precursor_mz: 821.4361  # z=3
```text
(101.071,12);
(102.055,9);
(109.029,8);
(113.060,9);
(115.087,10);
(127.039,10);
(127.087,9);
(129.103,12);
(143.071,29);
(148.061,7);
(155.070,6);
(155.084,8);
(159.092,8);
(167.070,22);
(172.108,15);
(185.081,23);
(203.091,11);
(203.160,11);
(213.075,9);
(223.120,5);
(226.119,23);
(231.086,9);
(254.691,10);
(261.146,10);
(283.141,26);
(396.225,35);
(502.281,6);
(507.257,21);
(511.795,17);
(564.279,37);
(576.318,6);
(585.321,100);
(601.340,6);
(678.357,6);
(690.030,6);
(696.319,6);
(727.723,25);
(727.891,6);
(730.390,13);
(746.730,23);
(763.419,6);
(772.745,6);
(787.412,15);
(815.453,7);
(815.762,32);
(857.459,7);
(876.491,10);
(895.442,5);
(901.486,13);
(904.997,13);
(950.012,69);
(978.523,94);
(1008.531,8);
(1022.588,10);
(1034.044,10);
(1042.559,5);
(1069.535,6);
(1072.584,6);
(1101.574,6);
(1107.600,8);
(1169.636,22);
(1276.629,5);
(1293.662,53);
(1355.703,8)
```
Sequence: (pyro)-QLGPQGPPHLVADPSKKQGPWLE (very strong)
Mods: cyclisation to pyroglutamate on the N-terminus
Molecular formula: C113H172N30O32
Monoisotopic mass: 2461.2754 Da
Precursor mass error: +4.5 ppm
Explained intensity: 67%
Cleavages seen: 14 of 22
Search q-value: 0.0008
Residues the ladder does not order: Q1-L2, P8-H9, A12-D13, S15-K16, K17-W21
Labelled peaks: 148.06: y1, 261.15: y2, 857.46: y7, 1072.58: y9, 1169.64: y10, 585.32: y10++, 1355.70: y12, 678.36: y12++, 727.89: y13++, 901.49: y16++, 950.01: y17++, 978.52: y18++, 1042.56: y19++, 727.72: y20+++, 746.73: y21+++, 507.26: b5, 564.28: b6, 895.44: b9, 1008.53: b10, 1107.60: b11, 1293.66: b13, 1101.57: b21++, 576.32: y10-H2O++, 1034.04: y19-NH3++, 1276.63: b13-NH3, 815.76: parent-NH3+++, 226.12: internal-PQ, 283.14: internal-GPQ, 396.23: internal-LGPQ, 101.07: imm(Q), 102.06: imm(E), 159.09: imm(W)

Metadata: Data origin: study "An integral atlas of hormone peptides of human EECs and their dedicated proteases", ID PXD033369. Sample source (organism): Homo sapiens. Human ileum-derived organoids with doxycycline-inducible NEUROG3 were differentiated into enteroendocrine cells to study prohormone processing. CRISPR-Cas9 knockouts of hormone-processing proteases (PCSK1, PCSK2, PCSK1/PCSK2, CPE, CPB1 and others) were compared with parental and wild-type sibling clones by peptidomics of intracellular lysates and stimulated secretomes, in technical triplicates. The sample: genotype: wild type. Protease digestion: not performed. Data acquired on Orbitrap Exploris 480.